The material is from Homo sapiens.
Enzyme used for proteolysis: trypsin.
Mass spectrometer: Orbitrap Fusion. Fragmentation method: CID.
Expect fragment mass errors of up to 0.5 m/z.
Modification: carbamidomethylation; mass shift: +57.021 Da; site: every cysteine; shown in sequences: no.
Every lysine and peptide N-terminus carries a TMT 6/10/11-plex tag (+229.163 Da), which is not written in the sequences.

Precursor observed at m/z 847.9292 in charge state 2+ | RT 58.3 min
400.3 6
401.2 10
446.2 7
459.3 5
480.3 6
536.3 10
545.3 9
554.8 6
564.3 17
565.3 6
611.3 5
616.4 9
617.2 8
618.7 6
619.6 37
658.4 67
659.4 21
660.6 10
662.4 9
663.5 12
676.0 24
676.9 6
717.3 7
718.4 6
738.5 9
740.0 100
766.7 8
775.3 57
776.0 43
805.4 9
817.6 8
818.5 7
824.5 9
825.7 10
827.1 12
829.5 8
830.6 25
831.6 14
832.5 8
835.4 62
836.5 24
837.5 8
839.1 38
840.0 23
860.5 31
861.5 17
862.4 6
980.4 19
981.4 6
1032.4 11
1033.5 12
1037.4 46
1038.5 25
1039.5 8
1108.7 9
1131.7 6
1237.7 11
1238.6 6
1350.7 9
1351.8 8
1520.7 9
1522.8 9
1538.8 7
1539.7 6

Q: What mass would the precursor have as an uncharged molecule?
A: 1693.844 Da, i.e. (m/z − 1.00728) × 2.

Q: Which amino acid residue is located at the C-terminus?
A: That is arginine (R).

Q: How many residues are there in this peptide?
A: Residue count: 13.

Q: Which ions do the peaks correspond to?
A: 545.3 is y4, 658.4 is y5, 860.5 is y7, 1032.4 is y9, 1131.7 is y10, 401.2 is b2, 564.3 is b3, 663.5 is b4, 835.4 is b6, 1037.4 is b8, 1520.7 is b12, 400.3 is y3-NH3, 817.6 is b6-H2O, 536.3 is a3, 839.1 is precursor-H2O++, 565.3 is b3 13C, 659.4 is y5 13C, 836.5 is b6 13C, 861.5 is y7 13C, 1038.5 is b8 13C

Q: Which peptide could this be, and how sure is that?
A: GNYVGDSDLQLER
P(correct): 99%